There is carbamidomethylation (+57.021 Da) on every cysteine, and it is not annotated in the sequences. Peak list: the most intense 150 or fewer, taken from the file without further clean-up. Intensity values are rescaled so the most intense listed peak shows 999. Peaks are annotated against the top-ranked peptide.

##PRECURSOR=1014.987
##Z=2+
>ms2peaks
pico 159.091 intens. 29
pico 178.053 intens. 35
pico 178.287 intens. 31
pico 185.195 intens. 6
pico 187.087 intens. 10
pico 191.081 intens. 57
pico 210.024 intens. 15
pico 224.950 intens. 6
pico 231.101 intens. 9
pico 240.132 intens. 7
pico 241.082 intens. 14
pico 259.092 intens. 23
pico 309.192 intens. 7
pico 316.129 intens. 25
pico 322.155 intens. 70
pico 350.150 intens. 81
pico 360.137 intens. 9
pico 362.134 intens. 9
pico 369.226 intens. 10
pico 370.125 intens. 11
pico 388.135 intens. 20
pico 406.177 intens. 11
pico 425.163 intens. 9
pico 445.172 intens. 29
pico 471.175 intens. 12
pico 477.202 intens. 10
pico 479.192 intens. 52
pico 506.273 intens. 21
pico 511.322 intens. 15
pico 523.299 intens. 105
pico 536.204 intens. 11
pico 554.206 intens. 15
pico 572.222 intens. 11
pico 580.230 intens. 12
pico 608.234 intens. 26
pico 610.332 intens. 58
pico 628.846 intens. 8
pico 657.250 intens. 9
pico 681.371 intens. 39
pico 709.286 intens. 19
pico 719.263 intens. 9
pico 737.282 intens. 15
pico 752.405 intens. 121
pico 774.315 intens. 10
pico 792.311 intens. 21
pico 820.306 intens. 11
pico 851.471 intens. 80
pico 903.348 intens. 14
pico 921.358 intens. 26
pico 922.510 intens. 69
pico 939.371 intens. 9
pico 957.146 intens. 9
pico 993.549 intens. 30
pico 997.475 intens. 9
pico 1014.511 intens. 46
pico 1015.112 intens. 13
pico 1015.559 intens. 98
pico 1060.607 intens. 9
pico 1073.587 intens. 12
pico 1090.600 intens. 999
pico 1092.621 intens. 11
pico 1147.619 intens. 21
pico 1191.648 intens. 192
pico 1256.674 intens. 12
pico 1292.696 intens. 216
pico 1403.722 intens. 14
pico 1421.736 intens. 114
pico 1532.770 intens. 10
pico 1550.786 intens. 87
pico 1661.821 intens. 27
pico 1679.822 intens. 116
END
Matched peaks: y12 (1090.600), y14 (1292.696), y13 (1191.648), y8 (752.405), y17 (1679.822), y15 (1421.736), y5 (523.299), y16 (1550.786), b2 (350.150), y9 (851.471), a2 (322.155), y10 (922.510), y6 (610.332), b3 (479.192), y7 (681.371), y11 (993.549), int WEE (445.172), imm. W (159.091), y17-18 (1661.821), b4 (608.234), b7-18 (921.358), int WE (316.129), int EE (259.092), y5-17 (506.273), int EEE (388.135), a5 (709.286), b5 (737.282), int EE-18 (241.082), y15-18 (1403.722), int EEE-18 (370.125), y3 (369.226), y16-18 (1532.770), int EET (360.137), b5-18 (719.263), b7 (939.371), int PAA (240.132)
Top candidate: YWEEETTPAAVAASPGPPR - near certain, 99%
Modifications: none
Chemical formula: C91H133N23O30
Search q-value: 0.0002
Organism: Mus musculus
Order taken from the database: Y1-W2, P15-G16, P17-R19

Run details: Source species: Mus musculus. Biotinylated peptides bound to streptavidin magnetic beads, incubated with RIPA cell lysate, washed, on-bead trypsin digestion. The proteins had been digested by trypsin. Instrument for these spectra: Orbitrap Fusion Lumos. Multiply charged fragments may be listed at their singly charged m/z, since the data were charge-deconvoluted.